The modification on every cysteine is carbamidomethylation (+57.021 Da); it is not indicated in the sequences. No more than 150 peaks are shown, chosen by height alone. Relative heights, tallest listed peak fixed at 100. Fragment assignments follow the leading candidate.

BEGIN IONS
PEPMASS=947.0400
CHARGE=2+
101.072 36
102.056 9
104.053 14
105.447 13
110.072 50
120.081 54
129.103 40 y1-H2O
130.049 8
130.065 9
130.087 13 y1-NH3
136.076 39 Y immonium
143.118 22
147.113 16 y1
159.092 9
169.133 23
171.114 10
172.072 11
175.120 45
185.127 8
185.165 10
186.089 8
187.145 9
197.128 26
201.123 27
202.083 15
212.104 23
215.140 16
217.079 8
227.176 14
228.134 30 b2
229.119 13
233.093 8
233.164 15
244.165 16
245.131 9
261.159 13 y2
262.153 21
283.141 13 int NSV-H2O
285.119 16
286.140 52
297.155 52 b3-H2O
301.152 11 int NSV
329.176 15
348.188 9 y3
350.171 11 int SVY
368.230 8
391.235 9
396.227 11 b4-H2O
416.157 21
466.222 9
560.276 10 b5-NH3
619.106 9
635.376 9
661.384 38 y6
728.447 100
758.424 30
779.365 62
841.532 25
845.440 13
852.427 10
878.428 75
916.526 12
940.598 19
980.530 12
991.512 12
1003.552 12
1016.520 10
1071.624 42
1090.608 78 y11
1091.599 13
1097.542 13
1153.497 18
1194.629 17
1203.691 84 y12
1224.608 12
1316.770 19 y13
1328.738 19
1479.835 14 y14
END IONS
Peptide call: INSVYILSSGVVSLLSNK
Certainty: confident
Other possibilities: none in contention
Calculated mass: 1892.0619 Da
Intensity explained: 29%
Cleavages seen: 9 of 17
Protein match: EGF-like domain-containing protein (27H14.90, Q585S0)
Location: 334-351
Taxon: Trypanosoma brucei
Residues whose order the peaks leave open: I1-N2, S3-V4, S8-V12, S13-L15

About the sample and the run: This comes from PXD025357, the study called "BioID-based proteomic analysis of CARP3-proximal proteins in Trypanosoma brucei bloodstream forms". Sample from Trypanosoma brucei. Protein cleavage by trypsin. Spectrometer: Q Exactive. These are deconvoluted peaks, so an ion of higher charge, the precursor included, can appear at its 1+ m/z.